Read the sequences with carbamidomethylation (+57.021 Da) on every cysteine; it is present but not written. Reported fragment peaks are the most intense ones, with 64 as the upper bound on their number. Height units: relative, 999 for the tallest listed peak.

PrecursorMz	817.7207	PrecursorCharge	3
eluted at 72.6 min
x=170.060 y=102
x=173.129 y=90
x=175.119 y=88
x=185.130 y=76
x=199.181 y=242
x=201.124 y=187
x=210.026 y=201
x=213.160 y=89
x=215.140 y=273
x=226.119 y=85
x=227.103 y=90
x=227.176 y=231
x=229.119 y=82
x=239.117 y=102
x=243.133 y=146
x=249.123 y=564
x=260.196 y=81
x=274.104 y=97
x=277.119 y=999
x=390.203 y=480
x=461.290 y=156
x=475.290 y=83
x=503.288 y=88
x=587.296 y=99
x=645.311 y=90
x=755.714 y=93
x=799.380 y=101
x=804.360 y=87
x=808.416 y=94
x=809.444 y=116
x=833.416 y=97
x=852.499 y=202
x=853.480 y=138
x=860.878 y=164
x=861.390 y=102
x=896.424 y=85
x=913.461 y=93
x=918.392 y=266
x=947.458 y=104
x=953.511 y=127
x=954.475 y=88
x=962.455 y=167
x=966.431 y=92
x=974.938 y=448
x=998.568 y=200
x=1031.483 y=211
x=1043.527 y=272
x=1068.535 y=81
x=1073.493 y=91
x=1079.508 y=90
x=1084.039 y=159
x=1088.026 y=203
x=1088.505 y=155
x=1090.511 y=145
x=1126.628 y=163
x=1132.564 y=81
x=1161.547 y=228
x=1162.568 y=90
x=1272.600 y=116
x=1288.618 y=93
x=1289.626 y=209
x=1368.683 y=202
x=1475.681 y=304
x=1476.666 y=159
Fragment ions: 461.290 y3+ +WKK | 833.416 y6+ +QED | 962.455 y7+ +E | 1090.511 y8+ +Q | 1161.547 y9+ +A | 1289.626 y10+ +Q | 645.311 y10++ | 1475.681 y12+ +GE | 860.878 y14++ +NM | 918.392 y15++ +D | 974.938 y16++ +L | 1031.483 y17++ +I | 1088.026 y18++ +L | 277.119 b2+ +FE | 390.203 b3+ +L | 503.288 b4+ +I | 1162.568 b10+ | 1073.493 y8-NH3+ | 966.431 y16-NH3++ | 1079.508 y18-NH3++ | 1272.600 b11-H2O+ | 249.123 a2+ | 475.290 a4+ | 199.181 internal-LI-CO | 201.124 internal-LD-CO | 215.140 internal-EL-CO | 227.176 internal-LI | 229.119 internal-LD | 243.133 internal-EL
Candidate peptides:
* FELILDNMGEQAQEQEDWKK	almost certain
PTMs: none
Monoisotopic mass: 2450.1424 Da
Bond coverage: 12 of 19
Measured neutral mass: 2450.140 Da

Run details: The biological material was derived from Homo sapiens. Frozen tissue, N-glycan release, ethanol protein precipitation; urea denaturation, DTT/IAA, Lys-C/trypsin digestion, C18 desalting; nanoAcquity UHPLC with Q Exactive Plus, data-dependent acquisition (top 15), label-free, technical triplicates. Experimental condition: material: lung tissue; clinical group: lung adenocarcinoma tumor; method: nanoLC-MS/MS, Q Exactive Plus, data-dependent, label-free. Fragmented using HCD.